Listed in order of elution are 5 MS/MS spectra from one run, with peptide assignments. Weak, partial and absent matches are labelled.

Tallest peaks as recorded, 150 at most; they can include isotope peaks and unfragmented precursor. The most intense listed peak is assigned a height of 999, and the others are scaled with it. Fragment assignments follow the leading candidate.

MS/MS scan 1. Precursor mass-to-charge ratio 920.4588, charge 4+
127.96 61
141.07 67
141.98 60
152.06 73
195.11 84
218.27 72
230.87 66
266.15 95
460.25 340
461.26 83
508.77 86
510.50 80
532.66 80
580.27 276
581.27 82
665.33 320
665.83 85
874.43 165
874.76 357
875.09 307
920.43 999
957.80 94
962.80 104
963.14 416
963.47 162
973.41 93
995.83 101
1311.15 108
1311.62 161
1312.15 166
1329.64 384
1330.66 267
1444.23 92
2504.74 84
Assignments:
508.77 y8^2+
1329.64 y11
665.33 y11^2+
1311.15 y23^2+
874.43 y23^3+
962.80 y26^3+
1311.62 y11-H2O
141.07 b2-H2O
580.27 b6-NH3
195.11 internal-PP
266.15 internal-PPA
460.25 internal-PPPPA
461.26 internal-PPPPA isotope
581.27 b6-NH3 isotope
665.83 y11^2+ isotope
963.14 y26^3+ isotope
963.47 y26^3+ 2nd isotope
Hits:
1. GTQNPVPPPPAPPLTNNQGENNIPTDNRNNENKK with an M+2 precursor	40%

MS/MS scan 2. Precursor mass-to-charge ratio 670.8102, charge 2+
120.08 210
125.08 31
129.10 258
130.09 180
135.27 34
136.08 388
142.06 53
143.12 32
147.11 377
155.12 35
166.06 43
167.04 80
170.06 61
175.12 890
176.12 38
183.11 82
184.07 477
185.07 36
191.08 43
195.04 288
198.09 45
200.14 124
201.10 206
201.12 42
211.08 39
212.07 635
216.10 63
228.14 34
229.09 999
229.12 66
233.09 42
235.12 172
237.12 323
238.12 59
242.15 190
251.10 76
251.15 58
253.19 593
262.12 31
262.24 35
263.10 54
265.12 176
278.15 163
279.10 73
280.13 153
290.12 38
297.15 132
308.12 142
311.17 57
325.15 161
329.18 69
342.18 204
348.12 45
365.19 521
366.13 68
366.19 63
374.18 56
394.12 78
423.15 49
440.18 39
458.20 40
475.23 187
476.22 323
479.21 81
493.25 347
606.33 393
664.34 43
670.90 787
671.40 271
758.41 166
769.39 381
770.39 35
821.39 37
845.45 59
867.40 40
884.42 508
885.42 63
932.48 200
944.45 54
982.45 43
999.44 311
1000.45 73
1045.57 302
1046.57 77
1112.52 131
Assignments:
147.11 y1
278.15 y2
365.19 y3
493.25 y4
606.33 y5
769.39 y6
884.42 y7
999.44 y8
1112.52 y9
229.09 b2
342.18 b3
129.10 y1-H2O
130.09 y1-NH3
475.23 y4-H2O
476.22 y4-NH3
211.08 b2-H2O
212.07 b2-NH3
325.15 b3-NH3
440.18 b4-NH3
201.10 a2
198.09 internal-QS-H2O
200.14 internal-NL-CO
201.12 internal-LD-CO
216.10 internal-QS
228.14 internal-NL
229.12 internal-LD
242.15 internal-IQ
251.10 internal-N(+0.98)Y-CO
279.10 internal-N(+0.98)Y
311.17 internal-IQS-H2O
329.18 internal-IQS
394.12 internal-DN(+0.98)Y
136.08 Y immonium
366.19 y3 isotope
770.39 y6 isotope
885.42 y7 isotope
1000.45 y8 isotope
Hits:
1. NNLDN(+0.98)YIQSMK	99%
Mass error: -1.5 ppm
Bonds covered: 9 of 10

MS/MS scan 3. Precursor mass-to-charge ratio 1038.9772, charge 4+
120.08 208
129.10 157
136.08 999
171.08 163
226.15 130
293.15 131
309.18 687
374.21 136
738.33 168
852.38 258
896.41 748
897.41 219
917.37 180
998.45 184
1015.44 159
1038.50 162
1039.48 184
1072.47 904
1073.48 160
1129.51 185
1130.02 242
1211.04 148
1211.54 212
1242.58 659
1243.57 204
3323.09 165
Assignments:
738.33 y6
852.38 y7
1015.44 y8
1072.47 y9
1242.58 y11
226.15 b2
896.41 b8
129.10 y1-H2O
120.08 F immonium
136.08 Y immonium
897.41 b8 isotope
1073.48 y9 isotope
Hits:
1. KPTGSFYDPEKFQGQSETDNYSTTSLGLGYNDAQNYK with an M+2 precursor	50%
2. KPTGSFYDPEKFQGQSETDN(+0.98)YSTTSLGLGYNDAQNYK with an M+1 precursor	5%

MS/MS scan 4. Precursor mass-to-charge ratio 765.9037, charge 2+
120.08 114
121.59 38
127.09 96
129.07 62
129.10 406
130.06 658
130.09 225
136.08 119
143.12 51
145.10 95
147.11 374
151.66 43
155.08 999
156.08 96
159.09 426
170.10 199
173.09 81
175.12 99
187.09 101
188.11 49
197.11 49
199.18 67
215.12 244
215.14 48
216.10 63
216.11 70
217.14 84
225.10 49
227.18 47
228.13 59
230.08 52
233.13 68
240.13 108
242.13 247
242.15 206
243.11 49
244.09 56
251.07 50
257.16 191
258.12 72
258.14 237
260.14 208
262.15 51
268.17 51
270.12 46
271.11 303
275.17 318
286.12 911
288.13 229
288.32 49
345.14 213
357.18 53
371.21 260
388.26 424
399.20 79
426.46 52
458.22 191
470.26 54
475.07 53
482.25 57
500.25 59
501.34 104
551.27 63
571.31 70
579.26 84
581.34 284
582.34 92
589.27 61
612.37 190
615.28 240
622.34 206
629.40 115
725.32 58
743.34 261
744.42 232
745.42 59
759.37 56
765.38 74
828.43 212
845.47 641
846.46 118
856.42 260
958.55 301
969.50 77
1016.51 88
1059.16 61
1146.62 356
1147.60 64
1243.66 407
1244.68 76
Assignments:
147.11 y1
275.17 y2
388.26 y3
501.34 y4
629.40 y5
744.42 y6
845.47 y7
958.55 y8
1146.62 y10
1243.66 y11
622.34 y11^2+
288.13 b2
129.10 y1-H2O
130.09 y1-NH3
257.16 y2-H2O
258.14 y2-NH3
612.37 y5-NH3
270.12 b2-H2O
260.14 a2
286.12 internal-PGM
345.14 internal-TN(+0.98)Q
458.22 internal-LTN(+0.98)Q
470.26 internal-N(+0.98)QII
500.25 internal-PGMLT
615.28 internal-PGMLTN(+0.98)
159.09 W immonium
745.42 y6 isotope
Hits:
1. WTPGMLTN(+0.98)QIIQK	99%
Mass error: +1.1 ppm
Bonds covered: 10 of 12

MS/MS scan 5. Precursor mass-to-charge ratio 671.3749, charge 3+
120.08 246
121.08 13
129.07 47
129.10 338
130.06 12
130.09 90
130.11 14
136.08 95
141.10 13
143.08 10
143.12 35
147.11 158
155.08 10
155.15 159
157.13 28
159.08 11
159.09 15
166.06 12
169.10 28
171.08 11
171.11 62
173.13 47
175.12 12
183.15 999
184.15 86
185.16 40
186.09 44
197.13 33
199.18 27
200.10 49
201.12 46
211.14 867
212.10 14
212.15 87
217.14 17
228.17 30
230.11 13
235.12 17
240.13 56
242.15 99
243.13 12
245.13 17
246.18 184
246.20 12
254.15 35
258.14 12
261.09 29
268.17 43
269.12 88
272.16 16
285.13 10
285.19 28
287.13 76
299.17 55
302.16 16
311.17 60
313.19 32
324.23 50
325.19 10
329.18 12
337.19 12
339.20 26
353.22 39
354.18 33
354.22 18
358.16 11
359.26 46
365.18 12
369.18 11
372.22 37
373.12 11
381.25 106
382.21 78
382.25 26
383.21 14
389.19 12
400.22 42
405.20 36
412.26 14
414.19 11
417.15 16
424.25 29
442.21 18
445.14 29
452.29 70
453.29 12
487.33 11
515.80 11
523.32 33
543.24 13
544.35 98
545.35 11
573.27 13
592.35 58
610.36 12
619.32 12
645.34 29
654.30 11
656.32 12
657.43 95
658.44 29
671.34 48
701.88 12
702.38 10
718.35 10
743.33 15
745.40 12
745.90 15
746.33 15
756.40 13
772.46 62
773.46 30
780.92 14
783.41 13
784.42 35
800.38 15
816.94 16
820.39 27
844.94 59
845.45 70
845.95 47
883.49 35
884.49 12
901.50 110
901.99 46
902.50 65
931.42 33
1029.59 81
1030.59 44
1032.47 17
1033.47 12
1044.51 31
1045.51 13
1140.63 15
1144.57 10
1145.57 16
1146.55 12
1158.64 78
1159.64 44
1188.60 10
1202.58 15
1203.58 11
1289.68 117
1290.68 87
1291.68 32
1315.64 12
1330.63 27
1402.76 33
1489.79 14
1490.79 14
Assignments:
147.11 y1
246.18 y2
359.26 y3
487.33 y4
544.35 y5
657.43 y6
772.46 y7
901.50 y8
1029.59 y9
1158.64 y10
1289.68 y11
645.34 y11^2+
1402.76 y12
701.88 y12^2+
1489.79 y13
745.40 y13^2+
780.92 y14^2+
844.94 y16^2+
211.14 b2
324.23 b3
381.25 b4
452.29 b5
523.32 b6
610.36 b7
129.10 y1-H2O
130.09 y1-NH3
228.17 y2-H2O
883.49 y8-H2O
1140.63 y10-H2O
592.35 b7-H2O
183.15 a2
129.07 internal-GA
143.08 internal-AA
143.12 internal-IG-CO
159.08 internal-AS
171.11 internal-IG
173.13 internal-SI-CO
186.09 internal-GQ
200.10 internal-GAA
201.12 internal-SI
212.10 internal-AAS-H2O
217.14 internal-IM-CO
230.11 internal-AAS
240.13 internal-EK-H2O
242.15 internal-QI
245.13 internal-IM
254.15 internal-ASI-H2O
258.14 internal-EK
261.09 internal-ME
272.16 internal-ASI
287.13 internal-GAAS
299.17 internal-IGQ
313.19 internal-AIGA
358.16 internal-EDI
389.19 internal-MEK
412.26 internal-IGQI
414.19 internal-DIGQ
130.11 y1-H2O isotope
184.15 a2 isotope
212.15 b2 isotope
382.25 b4 isotope
453.29 b5 isotope
545.35 y5 isotope
658.44 y6 isotope
702.38 y12^2+ isotope
745.90 y13^2+ isotope
773.46 y7 isotope
884.49 y8-H2O isotope
902.50 y8 isotope
1030.59 y9 isotope
1159.64 y10 isotope
1290.68 y11 isotope
1291.68 y11 2nd isotope
1490.79 y13 isotope
Hits:
1. (+26.02)-IAIGAASIMEKEDIGQIVK	85%
Mass error: +0.3 ppm
Bonds covered: 17 of 18

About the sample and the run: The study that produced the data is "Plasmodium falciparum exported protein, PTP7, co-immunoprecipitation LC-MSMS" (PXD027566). Species sampled: Plasmodium falciparum 3D7. Sample details: material: infected red blood cells, mid-trophozoite stage; genotype: PTP7-GFP endogenous tag; treatment: GFP-Trap pull-down of PTP7-GFP; time: mid-trophozoite stage; medium: RPMI 1640 with human serum and AlbuMAX II, human red blood cells; extract: co-immunoprecipitation eluate (GFP-Trap). Proteolysis: trypsin. Instrument of acquisition: Q Exactive HF.